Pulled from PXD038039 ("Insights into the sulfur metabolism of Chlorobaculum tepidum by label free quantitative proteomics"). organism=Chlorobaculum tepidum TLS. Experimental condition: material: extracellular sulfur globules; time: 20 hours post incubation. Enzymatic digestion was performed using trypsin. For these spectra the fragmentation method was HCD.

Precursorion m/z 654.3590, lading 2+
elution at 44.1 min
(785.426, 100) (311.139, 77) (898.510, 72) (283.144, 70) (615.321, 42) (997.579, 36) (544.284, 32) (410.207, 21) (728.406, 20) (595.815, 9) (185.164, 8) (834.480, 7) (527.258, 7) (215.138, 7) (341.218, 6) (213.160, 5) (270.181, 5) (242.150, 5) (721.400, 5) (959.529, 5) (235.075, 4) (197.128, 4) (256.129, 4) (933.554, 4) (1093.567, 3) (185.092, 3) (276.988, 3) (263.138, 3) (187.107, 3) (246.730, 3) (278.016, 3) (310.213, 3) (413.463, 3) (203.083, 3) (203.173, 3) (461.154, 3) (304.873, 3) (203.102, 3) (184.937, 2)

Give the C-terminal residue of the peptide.
Arginine, written R.

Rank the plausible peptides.
FYVLGLAPNSAR (prob. 99%)

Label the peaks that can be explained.
544.284 y_5 | 615.321 y_6 | 728.406 y_7 | 785.426 y_8 | 898.510 y_9 | 997.579 y_10 | 311.139 b_2 | 410.207 b_3 | 527.258 y_5-NH3 | 283.144 a_2 | 185.164 internal-VL-CO | 213.160 internal-VL | 242.150 internal-GLA | 263.138 internal-YV | 270.181 internal-VLG

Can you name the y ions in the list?
y5, y6, y7, y8, y9 and y10.

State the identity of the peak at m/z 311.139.
Identity of m/z 311.139: b_2 - the first 2 residues (FY), charge 1+.

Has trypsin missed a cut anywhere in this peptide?
No missed sites.

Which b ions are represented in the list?
b2 and b3.